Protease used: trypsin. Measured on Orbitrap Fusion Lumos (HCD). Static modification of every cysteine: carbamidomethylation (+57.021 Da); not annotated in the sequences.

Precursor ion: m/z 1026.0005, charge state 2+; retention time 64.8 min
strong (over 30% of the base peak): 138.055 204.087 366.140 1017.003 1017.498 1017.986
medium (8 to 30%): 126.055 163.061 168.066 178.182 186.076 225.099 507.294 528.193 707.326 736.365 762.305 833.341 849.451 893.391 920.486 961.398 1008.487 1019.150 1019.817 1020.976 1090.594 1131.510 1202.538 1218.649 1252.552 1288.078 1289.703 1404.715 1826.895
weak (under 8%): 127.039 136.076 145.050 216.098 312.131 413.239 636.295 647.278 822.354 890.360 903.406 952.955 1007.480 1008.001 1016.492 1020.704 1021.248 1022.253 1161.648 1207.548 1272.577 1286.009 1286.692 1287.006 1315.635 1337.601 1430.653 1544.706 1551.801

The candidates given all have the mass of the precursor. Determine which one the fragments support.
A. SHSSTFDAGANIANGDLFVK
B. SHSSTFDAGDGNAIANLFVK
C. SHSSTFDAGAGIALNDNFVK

Candidate C. The number of matched b and y ions is 17 for A, 14 for B and 24 for C.

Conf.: 99%
Assigned peaks:
y4 507.29
y6 736.37
y7 849.45
y8 920.49
y10 1090.59
y11 1161.65
y12 1218.65
y13 1289.70
y14 1404.72
y15 1551.80
y18 1826.90
b2 225.10
b3 312.13
b6 647.28
b7 762.31
b8 833.34
b9 890.36
b10 961.40
b12 1131.51
b13 1202.54
b14 1315.64
b16 1544.71
b18^2 903.41
b19^2 952.96
prec-H2O^2 1017.00
prec-NH3^2 1017.50